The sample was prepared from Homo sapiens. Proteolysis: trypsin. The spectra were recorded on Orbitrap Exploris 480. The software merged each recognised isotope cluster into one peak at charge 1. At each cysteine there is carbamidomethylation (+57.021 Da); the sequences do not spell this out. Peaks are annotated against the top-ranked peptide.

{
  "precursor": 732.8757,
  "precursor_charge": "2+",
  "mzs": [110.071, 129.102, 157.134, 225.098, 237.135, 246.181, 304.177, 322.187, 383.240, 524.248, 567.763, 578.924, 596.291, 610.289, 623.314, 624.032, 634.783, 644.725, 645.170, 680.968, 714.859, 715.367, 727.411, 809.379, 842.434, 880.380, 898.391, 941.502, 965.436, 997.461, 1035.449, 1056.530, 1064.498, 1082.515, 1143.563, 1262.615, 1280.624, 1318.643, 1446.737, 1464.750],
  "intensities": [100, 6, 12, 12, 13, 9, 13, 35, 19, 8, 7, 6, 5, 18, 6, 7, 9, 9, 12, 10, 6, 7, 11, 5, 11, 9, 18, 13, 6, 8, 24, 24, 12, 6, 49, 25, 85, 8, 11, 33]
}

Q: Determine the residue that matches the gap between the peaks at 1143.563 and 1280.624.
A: Peak-to-peak difference 137.061; matches histidine (H), residue mass 137.059.

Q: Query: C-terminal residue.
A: It is lysine (K).

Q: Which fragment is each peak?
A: 246.181 y2 +VK, 383.240 y3 +H, 727.411 y7, 842.434 y8 +D, 941.502 y9 +V, 1056.530 y10 +D, 1143.563 y11 +S, 1280.624 y12 +H, 322.187 b3 +AIH, 524.248 b5 +SD, 623.314 b6 +V, 809.379 b8 +DA, 1082.515 b11 +SSV, 610.289 b12++ +H, 1318.643 b13 +V, 129.102 y1-H2O, 1262.615 y12-H2O, 304.177 b3-H2O, 965.436 b10-H2O, 1064.498 b11-H2O, 157.134 a2, 1464.750 precursor, 225.098 internal HS, 237.135 internal VH, 110.071 immonium H

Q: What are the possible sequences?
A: AIHSDVDASSVHVK
Chance of being right: 0.99
Other contenders: none found

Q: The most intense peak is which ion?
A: The peak at m/z 110.071 is immonium H: the immonium ion of histidine.